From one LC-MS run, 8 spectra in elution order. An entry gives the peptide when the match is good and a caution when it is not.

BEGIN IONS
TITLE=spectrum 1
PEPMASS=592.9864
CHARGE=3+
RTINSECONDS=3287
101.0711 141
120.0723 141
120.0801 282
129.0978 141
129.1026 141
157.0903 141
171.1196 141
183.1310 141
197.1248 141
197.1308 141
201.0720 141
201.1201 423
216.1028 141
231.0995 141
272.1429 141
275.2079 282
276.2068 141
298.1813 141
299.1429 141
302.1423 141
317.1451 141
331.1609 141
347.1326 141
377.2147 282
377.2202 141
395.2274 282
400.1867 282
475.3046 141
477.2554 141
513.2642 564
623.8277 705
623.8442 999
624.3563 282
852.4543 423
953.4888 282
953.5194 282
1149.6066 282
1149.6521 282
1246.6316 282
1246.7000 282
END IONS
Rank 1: LSQTTPPVTFTEAEKK (prob. 0.85)
Labelled peaks: Imm-Q at 101.0711, Imm-F at 120.0801, y1-H2O+ at 129.1026, b2+ at 201.1201, y2+ at 275.2079, SQT internal at 317.1451, QTT internal at 331.1609, TPPV internal at 395.2274, y8++ at 477.2554, b5-H2O+ at 513.2642, y11++ at 623.8442, y7+ at 852.4543, y8+ at 953.4888, y10+ at 1149.6066

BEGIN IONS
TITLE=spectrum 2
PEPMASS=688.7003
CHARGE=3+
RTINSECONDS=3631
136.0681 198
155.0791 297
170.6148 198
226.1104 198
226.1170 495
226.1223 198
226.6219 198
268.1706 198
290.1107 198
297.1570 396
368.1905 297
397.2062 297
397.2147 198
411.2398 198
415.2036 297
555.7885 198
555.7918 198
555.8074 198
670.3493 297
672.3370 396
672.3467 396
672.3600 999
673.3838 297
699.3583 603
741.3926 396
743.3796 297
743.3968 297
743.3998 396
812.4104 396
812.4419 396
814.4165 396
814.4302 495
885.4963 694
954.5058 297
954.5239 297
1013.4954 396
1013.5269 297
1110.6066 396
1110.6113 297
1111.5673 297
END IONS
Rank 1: AAPVAM(ox)AAIAAPGAAAAPAVEEK (prob. 0.90)
Labelled peaks: APG internal at 226.1170, AAPG internal at 297.1570, PAVE internal at 397.2062, PVAM(ox) internal at 415.2036, y12++ at 555.7918, y6+ at 672.3600, b8+ at 699.3583, y7+ at 743.3968, b9+ at 812.4419, y8+ at 814.4302, b11+ at 954.5058, y11+ at 1013.5269

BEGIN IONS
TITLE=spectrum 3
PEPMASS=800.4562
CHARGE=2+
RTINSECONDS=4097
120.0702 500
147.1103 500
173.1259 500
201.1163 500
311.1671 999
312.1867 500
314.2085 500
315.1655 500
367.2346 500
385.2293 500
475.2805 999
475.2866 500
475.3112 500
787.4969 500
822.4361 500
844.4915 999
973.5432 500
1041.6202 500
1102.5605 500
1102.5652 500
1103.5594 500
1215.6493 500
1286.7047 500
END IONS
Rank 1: TVIALEEGNVVTQVK (prob. 0.99)
Labelled peaks: y1+ at 147.1103, a2+ at 173.1259, b3+ at 314.2085, b4-H2O+ at 367.2346, y7-H2O++ at 385.2293, y4+ at 475.2866, y8+ at 844.4915, y9+ at 973.5432, y10+ at 1102.5652, y10+ M+1 at 1103.5594, y11+ at 1215.6493, y12+ at 1286.7047

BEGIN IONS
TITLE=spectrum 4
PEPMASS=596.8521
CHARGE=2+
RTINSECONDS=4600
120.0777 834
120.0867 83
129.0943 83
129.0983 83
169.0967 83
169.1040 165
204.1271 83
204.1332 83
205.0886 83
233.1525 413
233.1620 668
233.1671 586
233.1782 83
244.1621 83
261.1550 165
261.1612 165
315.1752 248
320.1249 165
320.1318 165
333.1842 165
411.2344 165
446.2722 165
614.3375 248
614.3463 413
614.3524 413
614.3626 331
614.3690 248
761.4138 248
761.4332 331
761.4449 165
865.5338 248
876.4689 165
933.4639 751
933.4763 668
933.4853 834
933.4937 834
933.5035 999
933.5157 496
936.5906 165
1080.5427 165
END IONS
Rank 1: not identified

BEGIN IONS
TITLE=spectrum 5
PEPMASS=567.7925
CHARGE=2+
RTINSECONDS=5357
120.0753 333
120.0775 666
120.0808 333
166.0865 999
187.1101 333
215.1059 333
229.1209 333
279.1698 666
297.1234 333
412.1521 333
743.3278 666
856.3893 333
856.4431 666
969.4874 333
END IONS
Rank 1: DVEGQDVLLF (prob. 0.80)
Labelled peaks: Imm-F at 120.0808, y1+ at 166.0865, a2+ at 187.1101, b2+ at 215.1059, y2+ at 279.1698, b7+ at 743.3278, b8+ at 856.3893, b9+ at 969.4874

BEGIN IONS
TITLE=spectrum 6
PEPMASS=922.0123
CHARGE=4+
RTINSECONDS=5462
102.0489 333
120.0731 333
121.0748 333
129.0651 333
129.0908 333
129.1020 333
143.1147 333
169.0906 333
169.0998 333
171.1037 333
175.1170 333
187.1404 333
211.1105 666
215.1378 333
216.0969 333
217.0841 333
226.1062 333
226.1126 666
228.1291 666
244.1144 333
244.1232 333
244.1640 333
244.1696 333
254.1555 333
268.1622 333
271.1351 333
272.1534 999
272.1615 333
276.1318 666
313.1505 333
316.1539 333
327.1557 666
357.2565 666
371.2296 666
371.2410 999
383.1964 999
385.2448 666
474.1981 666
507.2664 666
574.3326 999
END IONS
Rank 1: no reliable match

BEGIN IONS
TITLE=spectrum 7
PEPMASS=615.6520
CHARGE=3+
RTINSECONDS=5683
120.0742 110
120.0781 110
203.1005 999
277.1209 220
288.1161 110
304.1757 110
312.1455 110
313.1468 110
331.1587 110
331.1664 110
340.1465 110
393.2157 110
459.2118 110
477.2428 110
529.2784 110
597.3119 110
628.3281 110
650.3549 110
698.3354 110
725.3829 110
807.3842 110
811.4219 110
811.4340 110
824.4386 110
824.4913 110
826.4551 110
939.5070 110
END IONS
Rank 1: VDPVTGEIAGVFESIQPS (prob. 0.90)
Labelled peaks: Imm-F at 120.0781, y2+ at 203.1005, TGE internal at 288.1161, y3-H2O+ at 313.1468, y3+ at 331.1587, b4-H2O+ at 393.2157, b7+ at 698.3354, y7+ at 807.3842, b8+ at 811.4219

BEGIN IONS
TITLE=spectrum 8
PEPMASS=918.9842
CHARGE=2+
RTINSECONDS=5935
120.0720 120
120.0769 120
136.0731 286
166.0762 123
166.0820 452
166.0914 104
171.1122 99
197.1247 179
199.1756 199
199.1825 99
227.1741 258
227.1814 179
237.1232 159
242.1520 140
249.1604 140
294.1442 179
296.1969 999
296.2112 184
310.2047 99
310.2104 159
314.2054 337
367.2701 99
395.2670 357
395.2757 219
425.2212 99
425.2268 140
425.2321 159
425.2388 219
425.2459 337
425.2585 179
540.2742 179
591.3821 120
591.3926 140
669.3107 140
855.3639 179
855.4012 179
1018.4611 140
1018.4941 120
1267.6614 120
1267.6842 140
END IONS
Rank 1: ILSVPVLDDEGEYLGAF (prob. 0.80)
Labelled peaks: Imm-Y at 136.0731, a2+ at 199.1825, b2+ at 227.1741, y2+ at 237.1232, y3+ at 294.1442, b3-H2O+ at 296.1969, PVL internal at 310.2104, b3+ at 314.2054, b4-H2O+ at 395.2670, PVLD internal at 425.2388, b6-H2O+ at 591.3821, PVLDDE internal at 669.3107, b12+ at 1267.6614

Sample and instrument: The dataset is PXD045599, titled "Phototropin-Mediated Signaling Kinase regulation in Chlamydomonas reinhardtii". Sample source (organism): Chlamydomonas reinhardtii. The digestion used trypsin. Spectrometer: TripleTOF 5600.